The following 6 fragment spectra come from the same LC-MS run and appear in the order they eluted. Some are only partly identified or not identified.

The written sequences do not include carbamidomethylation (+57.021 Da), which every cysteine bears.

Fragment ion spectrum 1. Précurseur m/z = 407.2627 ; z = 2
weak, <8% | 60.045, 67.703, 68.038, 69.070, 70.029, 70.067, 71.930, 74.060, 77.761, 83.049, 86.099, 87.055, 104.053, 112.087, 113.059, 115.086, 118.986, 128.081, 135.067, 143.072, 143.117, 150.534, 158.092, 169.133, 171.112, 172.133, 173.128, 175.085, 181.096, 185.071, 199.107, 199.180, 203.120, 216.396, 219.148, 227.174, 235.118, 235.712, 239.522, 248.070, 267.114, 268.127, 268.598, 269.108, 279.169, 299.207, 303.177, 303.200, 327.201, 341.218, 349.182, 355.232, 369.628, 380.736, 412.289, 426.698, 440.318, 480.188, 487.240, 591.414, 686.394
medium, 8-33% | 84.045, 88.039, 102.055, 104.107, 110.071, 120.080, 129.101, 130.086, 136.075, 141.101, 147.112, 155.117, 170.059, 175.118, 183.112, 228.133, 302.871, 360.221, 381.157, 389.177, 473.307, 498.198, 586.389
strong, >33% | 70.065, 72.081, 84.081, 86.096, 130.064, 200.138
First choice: NIILGGVK, probability 65%
Precursor neutral mass: 812.511 Da
Interpreted peaks: 72.081 imm(V), 84.081 imm(K-NH3), 86.096 imm(L/I), 87.055 a1, 129.101 y1-H2O, 130.086 y1-NH3, 147.112 y1, 200.138 a2, 228.133 b2, 303.200 y3, 327.201 internal LGGV, 341.218 b3, 360.221 y4, 473.307 y5, 586.389 y6

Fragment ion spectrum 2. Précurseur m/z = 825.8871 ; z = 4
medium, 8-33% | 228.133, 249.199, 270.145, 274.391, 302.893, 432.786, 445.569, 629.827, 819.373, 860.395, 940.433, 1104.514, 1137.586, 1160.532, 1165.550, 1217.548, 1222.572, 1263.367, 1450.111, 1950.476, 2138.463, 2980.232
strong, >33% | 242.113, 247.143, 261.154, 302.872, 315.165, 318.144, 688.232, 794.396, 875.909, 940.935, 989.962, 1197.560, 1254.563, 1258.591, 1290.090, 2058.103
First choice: SQVFSTAADGQTQVEIKVCQGEREM[Oxidation]AGDNK picked at isotope +1, probability 90%
Elemental formula: C134H219N41O52S2
Explained intensity: 40%
Protein match: Stress-70 protein, mitochondrial (Hspa9, P38647)
Species: Mus musculus
Precursor neutral mass: 3299.519 Da (M+1 peak)
Order taken from the database: S1-V3, F4-A7, D9-Q11, T12-Q13, K17-D28, N29-K30
Interpreted peaks: 261.154 y2, 315.165 b3, 819.373 y14²⁺, 860.395 y23³⁺, 875.909 y15²⁺, 940.433 y16²⁺, 940.935 y16²⁺+i, 989.962 y17²⁺, 1104.514 y19²⁺, 1222.572 y22-CH4SO²⁺, 1254.563 y22²⁺, 1290.090 y23²⁺

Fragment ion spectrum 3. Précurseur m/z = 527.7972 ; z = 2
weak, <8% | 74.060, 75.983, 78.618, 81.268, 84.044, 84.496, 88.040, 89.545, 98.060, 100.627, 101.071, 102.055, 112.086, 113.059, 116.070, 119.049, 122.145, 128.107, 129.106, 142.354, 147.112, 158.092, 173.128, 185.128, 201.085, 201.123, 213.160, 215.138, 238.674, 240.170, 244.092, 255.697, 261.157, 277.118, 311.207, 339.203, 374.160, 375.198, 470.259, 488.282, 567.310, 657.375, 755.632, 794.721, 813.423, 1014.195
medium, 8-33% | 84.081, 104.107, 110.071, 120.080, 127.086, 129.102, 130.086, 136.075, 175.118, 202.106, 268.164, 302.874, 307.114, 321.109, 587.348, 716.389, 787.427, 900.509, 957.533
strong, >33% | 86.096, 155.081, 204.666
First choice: PGLAEVIAER, probability 99%
Elemental formula: C46H79N13O15
Error: -1.9 ppm
Explained intensity: 49%
Protein match: Glycogen phosphorylase, muscle form (Pygm, Q9WUB3)
Species: Mus musculus
Precursor neutral mass: 1053.580 Da
Order taken from the database: A8-E9
Interpreted peaks: 84.044 imm(E-H2O), 86.096 imm(L/I), 102.055 imm(E), 112.086 imm(R-NH3), 127.086 a2, 155.081 b2, 158.092 y1-NH3, 175.118 y1, 185.128 internal LA, 201.085 internal AE, 213.160 internal VI, 240.170 a3, 268.164 b3, 311.207 a4, 339.203 b4, 375.198 y3, 488.282 y4, 567.310 b6, 587.348 y5, 716.389 y6, 787.427 y7, 900.509 y8, 957.533 y9

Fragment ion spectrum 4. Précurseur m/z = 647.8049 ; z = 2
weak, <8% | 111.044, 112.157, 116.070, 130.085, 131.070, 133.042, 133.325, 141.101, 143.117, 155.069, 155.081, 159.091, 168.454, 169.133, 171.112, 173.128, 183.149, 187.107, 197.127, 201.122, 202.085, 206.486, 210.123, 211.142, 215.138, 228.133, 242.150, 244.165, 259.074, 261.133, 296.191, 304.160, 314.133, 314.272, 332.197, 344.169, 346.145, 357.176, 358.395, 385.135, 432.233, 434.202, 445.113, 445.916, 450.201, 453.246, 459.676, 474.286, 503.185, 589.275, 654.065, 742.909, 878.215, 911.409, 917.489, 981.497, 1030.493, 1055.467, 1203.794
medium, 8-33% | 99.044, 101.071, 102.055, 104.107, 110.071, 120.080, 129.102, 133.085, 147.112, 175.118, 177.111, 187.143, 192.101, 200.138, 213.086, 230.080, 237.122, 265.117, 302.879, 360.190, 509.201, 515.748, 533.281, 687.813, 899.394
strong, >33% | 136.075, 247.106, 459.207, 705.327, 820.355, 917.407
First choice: YTLPN[Deamidated]GDTAWR, probability 99%
Elemental formula: C58H83N15O19
Error: -2.9 ppm
Explained intensity: 56%
Protein match: von Willebrand factor A domain-containing protein 8 (Vwa8, Q8CC88)
Species: Mus musculus
Precursor neutral mass: 1293.595 Da
Order taken from the database: Y1-T2, G6-D7, A9-W10
Interpreted peaks: 136.075 imm(Y), 159.091 imm(W), 175.118 y1, 183.149 internal LP-CO, 187.143 internal TL-CO, 197.127 internal TL-H2O, 211.142 internal LP, 213.086 internal PN[Deamidated], 215.138 internal TL, 237.122 a2, 247.106 b2-H2O, 265.117 b2, 344.169 y2-NH3, 360.190 b3-H2O, 385.135 internal PN[Deamidated]GD, 432.233 y3, 450.201 y8-H2O²⁺, 459.207 y8²⁺, 515.748 y9²⁺, 533.281 y4, 705.327 y6, 820.355 y7, 899.394 y8-H2O, 917.407 y8, 1030.493 y9

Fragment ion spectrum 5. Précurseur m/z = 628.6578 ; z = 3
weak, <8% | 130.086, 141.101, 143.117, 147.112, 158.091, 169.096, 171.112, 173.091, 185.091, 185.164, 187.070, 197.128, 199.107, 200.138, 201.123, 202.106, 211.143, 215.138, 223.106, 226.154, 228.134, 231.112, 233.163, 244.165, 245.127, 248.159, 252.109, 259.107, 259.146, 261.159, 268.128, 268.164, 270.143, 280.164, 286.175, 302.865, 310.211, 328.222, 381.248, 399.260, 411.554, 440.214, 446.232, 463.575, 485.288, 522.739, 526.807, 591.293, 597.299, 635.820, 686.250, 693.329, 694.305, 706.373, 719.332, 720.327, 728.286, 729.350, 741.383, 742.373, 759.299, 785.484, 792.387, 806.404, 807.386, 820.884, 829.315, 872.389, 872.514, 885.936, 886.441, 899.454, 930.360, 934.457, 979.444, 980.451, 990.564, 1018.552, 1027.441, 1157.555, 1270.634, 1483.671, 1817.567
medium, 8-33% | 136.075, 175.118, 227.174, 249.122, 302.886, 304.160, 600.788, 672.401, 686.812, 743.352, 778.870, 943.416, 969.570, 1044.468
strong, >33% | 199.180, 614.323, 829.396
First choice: LITAIGDVVNHDPAVGDR, carrying a sodium ion in place of a proton (+21.982 Da) at an undetermined site, probability 90%
Protein match: Glycogen phosphorylase, muscle form (Pygm, Q9WUB3)
Species: Mus musculus
Precursor neutral mass: 1882.952 Da
Interpreted peaks: 141.101 internal PA-CO, 143.117 internal IG-CO, 158.091 y1-NH3, 169.096 internal PA, 171.112 internal IG, 173.091 internal TA, 175.118 y1, 197.128 internal IT-H2O, 199.180 a2, 215.138 internal IT, 227.174 b2, 228.134 internal AVG, 252.109 internal NH, 268.164 internal PAV, 286.175 internal ITA, 310.211 b3-H2O, 328.222 b3, 381.248 b4-H2O, 399.260 b4, 440.214 internal PAVGD, 446.232 y4, 597.299 y6-NH3, 614.323 y6, 635.820 b12²⁺, 686.812 y13²⁺, 706.373 b7, 729.350 y7, 743.352 y14²⁺, 778.870 y15²⁺, 820.884 y16-NH3²⁺, 829.396 y16²⁺, 885.936 y17²⁺, 886.441 y17²⁺+i, 980.451 y9, 1018.552 b10, 1270.634 b12

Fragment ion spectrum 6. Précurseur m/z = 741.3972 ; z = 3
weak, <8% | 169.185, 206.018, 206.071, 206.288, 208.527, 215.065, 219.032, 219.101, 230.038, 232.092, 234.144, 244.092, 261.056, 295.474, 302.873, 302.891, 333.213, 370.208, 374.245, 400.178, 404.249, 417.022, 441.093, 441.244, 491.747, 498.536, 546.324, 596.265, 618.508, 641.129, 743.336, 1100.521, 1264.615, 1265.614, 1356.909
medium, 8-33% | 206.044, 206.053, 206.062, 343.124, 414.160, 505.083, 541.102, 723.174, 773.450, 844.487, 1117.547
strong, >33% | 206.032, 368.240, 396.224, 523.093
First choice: TVQGERWKTTPYQVAAGISK picked at isotope +2, probability 55%
Precursor neutral mass: 2221.170 Da (M+2 peak)
Interpreted peaks: 234.144 y2, 404.249 y4, 546.324 y6, 773.450 y8

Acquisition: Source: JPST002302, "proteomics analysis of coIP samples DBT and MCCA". This sample is of Mus musculus origin. Sample details: genotype: wild type; treatment: anti-DBT antibody pull-down. The sample was digested using trypsin. Fragmentation: HCD; instrument: Q Exactive.